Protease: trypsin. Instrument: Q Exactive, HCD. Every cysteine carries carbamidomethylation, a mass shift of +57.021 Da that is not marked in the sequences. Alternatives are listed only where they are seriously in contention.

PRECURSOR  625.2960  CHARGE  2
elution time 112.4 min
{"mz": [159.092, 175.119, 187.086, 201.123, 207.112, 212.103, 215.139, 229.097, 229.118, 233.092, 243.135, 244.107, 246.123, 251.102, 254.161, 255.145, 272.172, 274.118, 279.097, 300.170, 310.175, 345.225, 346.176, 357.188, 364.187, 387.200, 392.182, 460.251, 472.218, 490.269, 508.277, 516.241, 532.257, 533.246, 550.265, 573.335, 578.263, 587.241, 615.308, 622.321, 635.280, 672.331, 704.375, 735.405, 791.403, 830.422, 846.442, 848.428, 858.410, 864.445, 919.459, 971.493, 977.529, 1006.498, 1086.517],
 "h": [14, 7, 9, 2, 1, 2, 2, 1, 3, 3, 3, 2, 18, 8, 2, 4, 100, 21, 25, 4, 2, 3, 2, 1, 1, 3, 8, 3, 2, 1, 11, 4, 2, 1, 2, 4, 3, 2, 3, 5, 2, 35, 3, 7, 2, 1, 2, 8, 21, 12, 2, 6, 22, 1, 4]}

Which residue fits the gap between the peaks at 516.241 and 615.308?
Gap 99.067: valine (V), residue mass 99.068.

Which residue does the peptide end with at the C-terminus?
Arginine, symbol R.

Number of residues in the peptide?
Number of residues: 10.

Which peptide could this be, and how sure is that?
YDLWGVEDPR (99%)

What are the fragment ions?
- y2, 272.172
- y6, 672.331
- b2, 279.097
- y7, 858.410
- imm W, 159.092
- b3, 392.182
- a2, 251.102
- y1, 175.119
- y8, 971.493
- y4, 516.241
- int(LW), 300.170
- y2-NH3, 255.145
- y9, 1086.517
- y3, 387.200
- int(DL), 229.118
- y5, 615.308
- b4, 578.263
- a4, 550.265
- int(DL-CO), 201.123
- b5, 635.280
- y2-H2O, 254.161
- int(WG), 244.107
- int(DLWG), 472.218
- a3, 364.187
Likely interfering peptide: SWLELNPTYK [z=2] - b2 274.118, y2 310.175, y4 508.277, y5 622.321, y6 735.405, y7 864.445, y8 977.529